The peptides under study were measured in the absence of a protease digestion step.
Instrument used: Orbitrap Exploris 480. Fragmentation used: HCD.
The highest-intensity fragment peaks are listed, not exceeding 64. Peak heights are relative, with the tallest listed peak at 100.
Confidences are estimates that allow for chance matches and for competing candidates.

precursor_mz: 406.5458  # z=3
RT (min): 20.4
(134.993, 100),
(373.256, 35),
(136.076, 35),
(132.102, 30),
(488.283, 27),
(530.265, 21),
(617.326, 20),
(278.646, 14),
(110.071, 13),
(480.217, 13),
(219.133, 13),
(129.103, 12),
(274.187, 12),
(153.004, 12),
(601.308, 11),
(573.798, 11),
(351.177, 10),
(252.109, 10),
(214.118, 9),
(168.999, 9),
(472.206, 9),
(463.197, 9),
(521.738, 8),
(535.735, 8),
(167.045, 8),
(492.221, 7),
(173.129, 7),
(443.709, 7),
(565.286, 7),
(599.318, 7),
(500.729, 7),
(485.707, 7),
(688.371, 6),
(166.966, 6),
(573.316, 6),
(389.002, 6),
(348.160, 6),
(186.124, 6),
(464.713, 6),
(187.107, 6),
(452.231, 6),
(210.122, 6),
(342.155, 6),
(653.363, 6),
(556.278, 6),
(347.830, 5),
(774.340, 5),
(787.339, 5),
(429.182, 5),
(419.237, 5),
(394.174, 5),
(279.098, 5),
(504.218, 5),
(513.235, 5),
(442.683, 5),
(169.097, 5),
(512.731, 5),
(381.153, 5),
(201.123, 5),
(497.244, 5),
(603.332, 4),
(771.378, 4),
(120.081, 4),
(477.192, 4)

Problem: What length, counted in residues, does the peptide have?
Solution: 11 amino acid residues.

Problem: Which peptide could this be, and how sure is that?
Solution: ASRSQAEDVRV (very high, 99%)

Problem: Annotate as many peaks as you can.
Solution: 274.187 [y(2)], 373.256 [y(3)], 452.231 [y(8)²⁺], 488.283 [y(4)], 530.265 [b(5)], 565.286 [y(10)-NH3²⁺], 573.798 [y(10)²⁺], 599.318 [y(5)-H2O], 601.308 [b(6)], 617.326 [y(5)]